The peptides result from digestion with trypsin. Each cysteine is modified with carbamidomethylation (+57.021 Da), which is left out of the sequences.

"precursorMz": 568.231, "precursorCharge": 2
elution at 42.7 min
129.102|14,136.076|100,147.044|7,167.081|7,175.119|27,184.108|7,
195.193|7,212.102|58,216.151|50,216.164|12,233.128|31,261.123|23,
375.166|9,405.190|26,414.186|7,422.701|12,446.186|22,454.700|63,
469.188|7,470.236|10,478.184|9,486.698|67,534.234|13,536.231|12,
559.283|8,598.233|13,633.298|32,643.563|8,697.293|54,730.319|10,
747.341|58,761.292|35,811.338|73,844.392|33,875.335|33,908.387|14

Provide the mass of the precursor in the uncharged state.
In daltons, 1134.447, from (m/z − 1.00728) × 2.

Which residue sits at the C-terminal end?
Arginine (R)

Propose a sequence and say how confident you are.
YPNYEM[+15.9949]M[+15.9949]R
Reliability: 99%

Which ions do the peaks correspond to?
136.076 -> immonium Y, 811.338 -> y6-CH4SO, 486.698 -> y7(2+), 454.700 -> y7-CH4SO(2+), 697.293 -> y5-CH4SO, 761.292 -> y5, 875.335 -> y6, 233.128 -> a2, 175.119 -> y1, 405.190 -> y3-CH4SO, 261.123 -> b2, 908.387 -> y7-CH4SO, 598.233 -> y4, 534.234 -> y4-CH4SO, 536.231 -> parent-CH4SO(2+), 375.166 -> b3, 478.184 -> y7-NH3(2+), 469.188 -> y3

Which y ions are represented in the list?
y1, y3, y4, y5, y6 and y7.

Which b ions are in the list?
b2 and b3.

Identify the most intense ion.
The m/z 136.076 peak is immonium Y, meaning the immonium ion of tyrosine.